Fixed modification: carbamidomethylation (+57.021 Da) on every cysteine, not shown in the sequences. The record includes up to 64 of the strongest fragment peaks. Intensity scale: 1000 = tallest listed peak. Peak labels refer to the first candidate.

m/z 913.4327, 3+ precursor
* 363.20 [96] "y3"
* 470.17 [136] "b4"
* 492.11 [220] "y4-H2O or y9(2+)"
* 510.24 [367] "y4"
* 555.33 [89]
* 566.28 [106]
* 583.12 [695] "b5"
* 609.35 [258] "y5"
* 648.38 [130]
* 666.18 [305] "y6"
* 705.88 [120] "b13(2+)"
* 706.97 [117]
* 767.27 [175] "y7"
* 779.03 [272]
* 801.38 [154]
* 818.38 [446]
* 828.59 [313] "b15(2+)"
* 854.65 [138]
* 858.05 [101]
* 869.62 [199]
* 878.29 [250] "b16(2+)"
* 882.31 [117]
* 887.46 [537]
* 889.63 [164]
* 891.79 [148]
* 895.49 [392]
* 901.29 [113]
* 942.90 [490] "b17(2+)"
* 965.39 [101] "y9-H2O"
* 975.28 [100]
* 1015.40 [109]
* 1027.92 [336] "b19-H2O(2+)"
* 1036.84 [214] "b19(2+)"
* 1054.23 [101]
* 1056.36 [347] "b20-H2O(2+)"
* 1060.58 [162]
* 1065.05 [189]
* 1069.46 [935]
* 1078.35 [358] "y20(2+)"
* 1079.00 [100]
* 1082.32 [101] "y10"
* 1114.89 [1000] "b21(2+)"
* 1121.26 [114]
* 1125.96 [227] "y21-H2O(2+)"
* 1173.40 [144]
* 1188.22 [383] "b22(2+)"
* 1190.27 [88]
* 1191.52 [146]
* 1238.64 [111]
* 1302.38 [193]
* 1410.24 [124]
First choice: NPEEIPWGETGAEFVVESTGVFTDK
Match confidence: 0.90
Chemical formula: C123H180N28O43
Bonds covered: 11 of 24
Neutral mass: 2737.276 Da

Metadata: The specimen is from Oryza sativa. Experimental condition: material: undifferentiated cultured cells; extract: tryptic digest. For digestion, trypsin was used. The instrument in this experiment was LTQ Orbitrap. Fragments were measured at unit resolution, so match them within 0.5 m/z.